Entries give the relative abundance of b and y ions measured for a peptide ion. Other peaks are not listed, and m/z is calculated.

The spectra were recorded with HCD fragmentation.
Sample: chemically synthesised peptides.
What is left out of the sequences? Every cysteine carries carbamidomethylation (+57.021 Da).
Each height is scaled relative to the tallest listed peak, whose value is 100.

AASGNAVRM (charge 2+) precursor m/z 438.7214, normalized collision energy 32
143.081	26	b2
306.159	12	y2
405.228	12	y3
476.265	21	y4
590.308	19	y5
647.329	42	y6
734.361	100	y7
805.398	8	y8

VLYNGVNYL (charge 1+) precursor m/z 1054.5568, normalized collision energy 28
213.160	33	b2
295.165	12	y2
376.223	16	b3
409.208	28	y3
490.266	41	b4
547.287	100	b5
646.356	64	b6
679.341	22	y6
760.399	67	b7
842.404	39	y7
923.462	81	b8

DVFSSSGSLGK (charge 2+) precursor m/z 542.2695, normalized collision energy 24
204.134	4	y2
215.103	45	b2
317.218	2	y3
362.171	12	b3
435.222	36	y9²⁺
449.203	4	b4
461.272	5	y5
548.304	11	y6
635.336	29	y7
722.368	58	y8
869.436	100	y9

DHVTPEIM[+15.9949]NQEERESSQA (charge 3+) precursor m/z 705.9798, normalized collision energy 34
218.114	9	y2
253.093	100	b2
352.162	69	b3
453.209	71	b4
470.216	5	b8²⁺
677.321	8	y6
679.305	59	b6
792.389	36	b7
806.364	15	y7
935.406	19	y8
939.424	11	b8
1063.465	5	y9
1177.508	7	y10

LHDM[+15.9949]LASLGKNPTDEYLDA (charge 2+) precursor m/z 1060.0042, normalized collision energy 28
205.082	6	y2
251.150	62	b2
318.166	7	y3
366.177	26	b3
481.229	8	y4
513.213	18	b4
598.808	3	b11²⁺
610.272	4	y5
626.297	31	b5
697.334	53	b6
697.858	6	b13²⁺
725.299	3	y6
755.372	28	b14²⁺
784.366	21	b7
819.893	43	b15²⁺
897.450	40	b8
901.425	100	b16²⁺
923.399	39	y8
954.471	15	b9
957.967	86	b17²⁺
1003.462	12	y18²⁺
1015.480	81	b18²⁺
1037.442	14	y9
1082.566	19	b10
1165.537	4	y10
1196.609	33	b11
1222.559	26	y11
1335.643	10	y12
1394.710	6	b13
1422.675	15	y13
1493.712	10	y14
1509.737	10	b14
1606.796	3	y15
1638.779	8	b15
1868.858	6	y17

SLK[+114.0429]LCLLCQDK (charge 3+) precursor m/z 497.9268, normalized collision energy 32
147.113	20	y1
201.123	100	b2
262.140	11	y2
275.618	2	y4²⁺
278.676	4	b4²⁺
358.692	3	b5²⁺
390.198	14	y3
443.261	20	b3
550.229	94	y4
556.345	10	b4
646.328	13	y9²⁺
663.313	69	y5
716.376	21	b5
776.397	39	y6
829.460	13	b6
936.428	20	y7
1049.512	8	y8

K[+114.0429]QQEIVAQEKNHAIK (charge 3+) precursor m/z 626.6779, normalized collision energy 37
147.113	75	y1
260.197	44	y2
314.656	8	b4²⁺
331.234	20	y3
371.204	55	b2
468.293	39	y4
484.270	5	y8²⁺
499.262	31	b3
519.788	34	y9²⁺
520.280	13	b8²⁺
569.322	18	y10²⁺
582.336	48	y5
625.864	9	y11²⁺
628.305	73	b4
690.386	8	y12²⁺
705.870	5	b11²⁺
710.431	41	y6
741.389	71	b5
754.415	17	y13²⁺
809.918	23	b13²⁺
818.444	8	y14²⁺
839.473	57	y7
840.457	38	b6
911.495	11	b7
967.532	41	y8
1038.569	100	y9
1039.553	51	b8
1137.637	42	y10
1250.722	12	y11
1379.764	9	y12

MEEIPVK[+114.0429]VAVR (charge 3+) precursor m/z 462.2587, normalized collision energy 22
175.119	8	y1
261.090	20	b2
274.187	10	y2
343.719	38	y5²⁺
345.224	32	y3
390.133	26	b3
393.253	3	y6²⁺
441.780	100	y7²⁺
444.293	63	y4
471.242	5	b7²⁺
498.322	10	y8²⁺
503.217	32	b4
562.843	9	y9²⁺
600.270	10	b5
627.364	22	y10²⁺
686.431	24	y5
699.338	12	b6
882.552	22	y7
941.476	3	b7

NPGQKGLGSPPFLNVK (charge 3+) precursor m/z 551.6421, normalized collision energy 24
147.113	1	y1
212.103	4	b2
359.218	2	y6²⁺
360.224	1	y3
407.745	100	y7²⁺
420.222	7	b9²⁺
451.261	3	y8²⁺
468.749	5	b10²⁺
473.308	1	y4
582.299	2	b6
620.377	4	y5
628.872	2	y12²⁺
692.901	2	y13²⁺
695.383	3	b7
717.429	43	y6
721.412	17	y14²⁺
752.405	3	b8
769.938	5	y15²⁺
814.482	28	y7
839.437	19	b9
901.514	2	y8
958.536	5	y9

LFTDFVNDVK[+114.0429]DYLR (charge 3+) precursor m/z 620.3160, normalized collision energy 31
175.119	18	y1
261.160	58	b2
288.203	10	y2
362.207	5	b3
404.719	20	y5²⁺
451.266	28	y3
454.253	15	y6²⁺
477.234	4	b4
511.767	7	y7²⁺
566.293	63	y4
568.788	23	y8²⁺
618.323	24	y9²⁺
624.303	5	b5
691.857	36	y10²⁺
723.371	3	b6
749.370	20	y11²⁺
799.894	80	y12²⁺
808.431	100	y5
873.428	20	y13²⁺
907.500	30	y6
952.441	5	b8
1022.527	38	y7
1136.569	94	y8
1235.638	21	y9
1382.706	4	y10
1497.733	2	y11

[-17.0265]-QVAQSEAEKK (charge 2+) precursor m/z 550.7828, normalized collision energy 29
147.113	21	y1
211.108	6	b2
275.208	43	y2
282.145	27	b3
404.250	8	y3
410.203	47	b4
445.733	66	y8²⁺
475.287	23	y4
495.267	2	y9²⁺
497.235	12	b5
604.330	19	y5
626.278	7	b6
691.362	100	y6
697.315	8	b7
819.421	16	y7
826.358	4	b8
890.458	10	y8

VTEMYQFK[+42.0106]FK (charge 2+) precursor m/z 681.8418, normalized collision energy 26
147.113	10	y1
201.123	42	b2
294.181	20	y2
330.166	32	b3
451.742	8	y6²⁺
461.206	11	b4
464.287	24	y3
517.262	8	y7²⁺
581.784	7	y8²⁺
611.355	48	y4
624.270	4	b5
632.308	18	y9²⁺
739.414	50	y5
752.328	3	b6
899.397	2	b7
902.477	100	y6
1033.518	74	y7
1069.502	3	b8
1162.560	89	y8
1263.608	23	y9

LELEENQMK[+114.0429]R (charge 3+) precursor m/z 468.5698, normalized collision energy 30
175.119	27	y1
243.134	100	b2
274.652	1	y3²⁺
338.682	2	y4²⁺
356.218	8	b3
395.703	4	y5²⁺
417.257	33	y2
460.224	7	y6²⁺
485.261	7	b4
524.746	10	y7²⁺
548.297	53	y3
581.288	16	y8²⁺
614.303	7	b5
615.295	2	b9²⁺
645.809	6	y9²⁺
676.356	23	y4
728.346	2	b6
790.399	25	y5
856.405	1	b7
919.441	30	y6
1048.484	13	y7

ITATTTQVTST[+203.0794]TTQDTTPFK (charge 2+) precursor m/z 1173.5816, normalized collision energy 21
391.234	100	y3
492.282	36	y4
589.319	10	b6
708.356	41	y6
717.378	34	b7
816.446	53	b8
917.494	40	b9
937.463	31	y8
1038.510	38	y9
1342.637	12	y10